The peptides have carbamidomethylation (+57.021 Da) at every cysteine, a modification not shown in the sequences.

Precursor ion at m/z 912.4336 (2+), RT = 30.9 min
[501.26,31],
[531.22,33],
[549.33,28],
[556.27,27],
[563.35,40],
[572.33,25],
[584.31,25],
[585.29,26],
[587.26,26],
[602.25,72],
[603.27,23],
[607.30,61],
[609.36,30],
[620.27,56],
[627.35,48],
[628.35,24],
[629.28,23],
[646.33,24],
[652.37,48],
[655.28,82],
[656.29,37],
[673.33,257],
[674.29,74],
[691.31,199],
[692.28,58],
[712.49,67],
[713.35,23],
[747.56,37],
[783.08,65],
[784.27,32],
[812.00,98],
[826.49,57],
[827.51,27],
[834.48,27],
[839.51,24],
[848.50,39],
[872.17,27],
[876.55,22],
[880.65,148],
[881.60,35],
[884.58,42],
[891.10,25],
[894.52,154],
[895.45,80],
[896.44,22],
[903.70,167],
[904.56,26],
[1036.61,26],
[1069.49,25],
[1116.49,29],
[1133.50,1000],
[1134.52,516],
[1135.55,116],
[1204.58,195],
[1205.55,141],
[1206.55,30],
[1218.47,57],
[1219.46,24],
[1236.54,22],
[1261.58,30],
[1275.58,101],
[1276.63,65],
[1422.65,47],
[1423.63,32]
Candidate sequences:
- TSAAM(ox)AAPSSDEAMNLIK [90%]
Modified residues: oxidation on M5
Chemical formula: C74H126N20O29S2
Error: +4.7 ppm
Intensity explained: 17%
Cleavages seen: 2 of 17
Peptide ends: one end was not made by the enzyme
Matched peaks:
[501.26,31] [?],
[531.22,33] [b6-18],
[549.33,28] [b6],
[556.27,27] [?],
[563.35,40] [?],
[572.33,25] [?],
[584.31,25] [?],
[585.29,26] [?],
[587.26,26] [?],
[602.25,72] [b7-18],
[603.27,23] [b7-18 13C],
[607.30,61] [?],
[609.36,30] [?],
[620.27,56] [b7],
[627.35,48] [?],
[628.35,24] [?],
[629.28,23] [?],
[646.33,24] [?],
[652.37,48] [?],
[655.28,82] [?],
[656.29,37] [?],
[673.33,257] [?],
[674.29,74] [?],
[691.31,199] [?],
[692.28,58] [?],
[712.49,67] [?],
[713.35,23] [?],
[747.56,37] [?],
[783.08,65] [?],
[784.27,32] [?],
[812.00,98] [?],
[826.49,57] [?],
[827.51,27] [?],
[834.48,27] [?],
[839.51,24] [?],
[848.50,39] [?],
[872.17,27] [?],
[876.55,22] [?],
[880.65,148] [?],
[881.60,35] [?],
[884.58,42] [?],
[891.10,25] [?],
[894.52,154] [?],
[895.45,80] [?],
[896.44,22] [?],
[903.70,167] [precursor-18^2+],
[904.56,26] [?],
[1036.61,26] [?],
[1069.49,25] [?],
[1116.49,29] [?],
[1133.50,1000] [?],
[1134.52,516] [?],
[1135.55,116] [?],
[1204.58,195] [y11],
[1205.55,141] [y11 13C],
[1206.55,30] [?],
[1218.47,57] [?],
[1219.46,24] [?],
[1236.54,22] [?],
[1261.58,30] [?],
[1275.58,101] [y12],
[1276.63,65] [y12 13C],
[1422.65,47] [?],
[1423.63,32] [?]

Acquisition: Recorded for this sample: run type: standard; material: synthetic tryptic peptide pool. The fragmentation method was CID, and the measurements were made on Orbitrap Fusion ETD. Low-resolution MS/MS; allow 0.5 m/z on fragment masses. Source: synthetic peptides.